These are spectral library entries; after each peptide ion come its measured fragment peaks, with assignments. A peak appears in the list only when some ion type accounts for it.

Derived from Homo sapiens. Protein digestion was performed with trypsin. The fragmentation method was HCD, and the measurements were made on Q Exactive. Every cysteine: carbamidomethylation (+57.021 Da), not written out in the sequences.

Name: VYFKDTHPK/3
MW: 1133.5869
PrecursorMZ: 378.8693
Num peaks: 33
129.10 561 y1-H2O
130.09 55 y1-NH3
136.08 999 immonium Y
147.11 120 y1
191.12 18 y3^2
226.15 167 y2-H2O
227.14 18 y2-NH3
235.12 41 internal HP
235.14 291 a2
239.11 100 internal TH
241.64 52 y4^2
244.13 30 internal KD
244.17 587 y2
263.14 51 b2
276.17 61 internal FK
283.14 345 internal YF-CO
311.14 17 internal YF
336.13 72 internal DTH-H2O
354.14 152 internal DTH
354.69 61 y6-NH3^2
363.20 109 y6^2
381.23 48 y3
391.20 52 internal FKD
427.73 27 y7-H2O^2
436.74 124 y7^2
482.24 184 internal KDTH
518.27 73 y8^2
554.26 43 internal YFKD
579.29 52 y5-H2O
597.30 387 y5
707.38 42 y6-H2O
725.39 295 y6
872.46 81 y7
P(correct): 99%

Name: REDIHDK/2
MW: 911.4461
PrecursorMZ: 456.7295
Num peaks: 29
129.10 302 y1-H2O
130.09 198 y1-NH3
147.11 290 y1
244.13 41 y2-H2O
245.11 69 y2-NH3
251.15 94 internal IH
253.09 115 internal HD
258.15 57 a2
262.14 454 y2
268.14 15 b2-H2O
269.13 35 b2-NH3
286.15 160 b2
326.16 249 b5^2
366.18 54 internal DIH
373.18 16 a3
383.68 419 b6^2
399.20 141 y3
401.18 999 b3
447.73 151 precursor-H2O^2
448.22 134 precursor-NH3^2
486.27 37 a4
497.24 67 b4-NH3
512.28 132 y4
514.26 539 b4
623.32 198 a5
634.30 41 b5-NH3
651.32 373 b5
749.32 45 b6-NH3
766.35 266 b6
P(correct): 99%

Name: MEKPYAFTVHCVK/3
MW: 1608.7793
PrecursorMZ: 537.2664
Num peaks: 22
129.10 999 y1-H2O
130.09 100 y1-NH3
133.04 177 immonium C(cam)
136.08 674 immonium Y
147.11 132 y1
233.09 289 a2
261.09 98 b2
272.14 100 y4^2
406.21 263 y3
434.20 216 b7^2
486.24 88 b4
543.27 516 y4
611.31 189 y10^2
611.81 198 y10^2 M+1
642.34 194 y5
675.35 98 y11^2
720.34 149 b6
743.39 268 y6
890.46 218 y7
961.49 227 y8
1124.55 156 y9
1221.61 78 y10
P(correct): 99%

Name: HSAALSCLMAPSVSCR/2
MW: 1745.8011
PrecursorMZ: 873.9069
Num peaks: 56
159.08 38 internal SA
175.12 166 y1
185.09 28 internal PS
197.10 120 a2
207.09 77 b2-H2O
225.10 999 b2
230.11 94 internal SAA
248.07 30 internal SC
278.12 129 b3-H2O
296.14 317 b3
318.12 32 y2-NH3
335.15 37 y2
339.18 79 a4
343.20 28 internal SAAL
349.16 107 b4-H2O
361.15 29 internal LSC
367.17 648 b4
405.16 76 y3-NH3
422.18 170 y3
452.26 226 a5
462.25 127 b5-H2O
480.26 375 b5
521.25 39 y4
539.29 30 a6
549.28 103 b6-H2O
567.29 135 b6
608.28 46 y5
688.30 134 y6-NH3
699.33 40 a7
705.33 780 y6
709.30 74 b7-H2O
727.32 104 b7
759.34 45 y7-NH3
776.37 552 y7
812.40 70 a8
822.39 45 b8-H2O
840.40 161 b8
864.90 434 precursor-H2O^2
907.41 481 y8
953.44 51 b9-H2O
971.44 166 b9
1014.49 38 a10
1020.50 300 y9
1024.47 50 b10-H2O
1042.48 215 b10
1163.51 29 y10-NH3
1180.53 410 y10
1249.55 48 y11-H2O
1267.56 941 y11
1325.63 54 b13
1380.64 407 y12
1451.68 354 y13
1505.68 43 y14-NH3
1522.72 585 y14
1591.73 50 y15-H2O
1609.75 353 y15
P(correct): 99%